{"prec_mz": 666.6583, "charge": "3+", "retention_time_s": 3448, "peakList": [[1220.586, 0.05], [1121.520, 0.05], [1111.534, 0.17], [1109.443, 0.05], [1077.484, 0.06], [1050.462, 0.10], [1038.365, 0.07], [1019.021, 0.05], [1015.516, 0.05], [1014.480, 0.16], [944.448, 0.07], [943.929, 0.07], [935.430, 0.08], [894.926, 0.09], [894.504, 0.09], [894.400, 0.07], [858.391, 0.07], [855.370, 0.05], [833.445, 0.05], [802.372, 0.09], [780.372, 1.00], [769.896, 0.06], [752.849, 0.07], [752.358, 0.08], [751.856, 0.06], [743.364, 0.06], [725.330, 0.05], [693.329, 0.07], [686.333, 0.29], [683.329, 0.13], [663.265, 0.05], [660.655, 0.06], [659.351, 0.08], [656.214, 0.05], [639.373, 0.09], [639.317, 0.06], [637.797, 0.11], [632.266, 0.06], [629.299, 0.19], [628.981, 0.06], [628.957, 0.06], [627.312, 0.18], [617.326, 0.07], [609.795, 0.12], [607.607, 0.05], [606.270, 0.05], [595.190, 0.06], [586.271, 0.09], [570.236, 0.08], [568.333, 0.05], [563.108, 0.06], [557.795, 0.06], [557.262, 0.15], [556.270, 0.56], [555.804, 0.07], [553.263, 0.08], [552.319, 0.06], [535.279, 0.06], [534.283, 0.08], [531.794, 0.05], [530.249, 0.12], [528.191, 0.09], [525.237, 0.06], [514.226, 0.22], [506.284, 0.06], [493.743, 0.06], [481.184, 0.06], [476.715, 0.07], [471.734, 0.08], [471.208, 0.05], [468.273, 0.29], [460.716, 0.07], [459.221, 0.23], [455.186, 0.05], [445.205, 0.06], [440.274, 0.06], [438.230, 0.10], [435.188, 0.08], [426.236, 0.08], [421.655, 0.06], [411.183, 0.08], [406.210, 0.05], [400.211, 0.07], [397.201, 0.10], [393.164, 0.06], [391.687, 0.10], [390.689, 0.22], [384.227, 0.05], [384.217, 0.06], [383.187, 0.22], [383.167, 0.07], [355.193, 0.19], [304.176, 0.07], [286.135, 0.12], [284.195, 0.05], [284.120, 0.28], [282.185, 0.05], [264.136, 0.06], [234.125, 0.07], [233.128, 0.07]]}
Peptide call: LPADVMPYPPHPPC[Carbamidomethyl]PPGR 99%
PTMs: carbamidomethylation on C14 | Theoretical neutral mass: 1996.9652 Da | Precursor mass error: -6.0 ppm | Matched intensity: 47% | Order not shown by the fragments: P15-R18
Peaks accounted for: 780.372 y7+ | 556.270 y10++ | 686.333 y12++ | 284.120 internal-PAD | 459.221 y8++ | 383.187 internal-PADV | 390.689 y7++ | 514.226 internal-PADVM | 629.299 y11-NH3++ | 627.312 b6+ | 1111.534 y10+ | 1014.480 y9+ | 683.329 y6+ | 609.795 b11++ | 286.135 internal-ADV | 637.797 y11++ | 397.201 b4+ | 586.271 y5+ | 426.236 y4+ | 752.358 y13++ M+1 | 894.400 y16++ | 628.957 y17+++ | 751.856 y13++ | 660.655 prec-H2O+++ | 282.185 b3+

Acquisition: Conditions of this sample: organism: Macaca fascicularis; material: sperm. Enzyme: trypsin. Data acquired on timsTOF Pro.